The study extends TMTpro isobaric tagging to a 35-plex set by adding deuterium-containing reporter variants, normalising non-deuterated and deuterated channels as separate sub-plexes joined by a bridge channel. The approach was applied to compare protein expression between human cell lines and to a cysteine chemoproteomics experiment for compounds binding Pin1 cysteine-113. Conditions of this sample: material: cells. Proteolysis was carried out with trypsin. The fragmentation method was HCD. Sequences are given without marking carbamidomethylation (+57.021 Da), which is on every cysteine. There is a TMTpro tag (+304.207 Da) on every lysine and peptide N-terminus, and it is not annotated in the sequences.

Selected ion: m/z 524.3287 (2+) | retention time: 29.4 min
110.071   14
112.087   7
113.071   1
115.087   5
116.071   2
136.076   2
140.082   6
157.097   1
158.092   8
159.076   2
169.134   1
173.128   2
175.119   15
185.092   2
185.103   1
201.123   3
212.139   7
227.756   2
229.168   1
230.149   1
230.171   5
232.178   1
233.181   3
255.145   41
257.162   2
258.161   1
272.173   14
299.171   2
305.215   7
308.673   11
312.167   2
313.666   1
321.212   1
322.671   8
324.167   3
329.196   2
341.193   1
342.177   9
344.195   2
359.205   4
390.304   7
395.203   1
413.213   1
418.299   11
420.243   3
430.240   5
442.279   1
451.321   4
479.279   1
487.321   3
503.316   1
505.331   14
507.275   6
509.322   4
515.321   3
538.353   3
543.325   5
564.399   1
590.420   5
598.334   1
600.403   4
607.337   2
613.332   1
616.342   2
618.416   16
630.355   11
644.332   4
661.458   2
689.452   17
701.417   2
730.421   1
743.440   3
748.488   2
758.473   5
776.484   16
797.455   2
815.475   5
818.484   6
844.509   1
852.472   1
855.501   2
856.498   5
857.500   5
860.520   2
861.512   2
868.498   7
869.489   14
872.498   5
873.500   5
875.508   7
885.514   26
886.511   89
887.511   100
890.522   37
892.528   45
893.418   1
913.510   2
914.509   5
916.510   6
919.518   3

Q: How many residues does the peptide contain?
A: It has 7 residues.

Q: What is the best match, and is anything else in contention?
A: {"ISLASPR": "probable, 95%"}

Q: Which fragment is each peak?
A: 112.087 is Imm-R-NH3, 158.092 is y1-NH3, 175.119 is y1, 255.145 is y2-NH3, 272.173 is y2, 305.215 is intact tag, 341.193 is y3-H2O, 342.177 is y3-NH3, 359.205 is y3, 390.304 is a1, 413.213 is y4-NH3, 418.299 is b1, 430.240 is y4, 487.321 is b2-H2O, 505.331 is b2, 515.321 is p-H2O++, 543.325 is y5, 590.420 is a3, 600.403 is b3-H2O, 613.332 is y6-NH3, 618.416 is b3, 630.355 is y6, 661.458 is a4, 689.452 is b4, 748.488 is a5, 758.473 is b5-H2O, 776.484 is b5

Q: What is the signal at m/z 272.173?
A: The m/z 272.173 peak is y2, meaning the last 2 residues (PR), charge 1+.

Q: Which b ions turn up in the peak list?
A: b1, b2, b3, b4 and b5.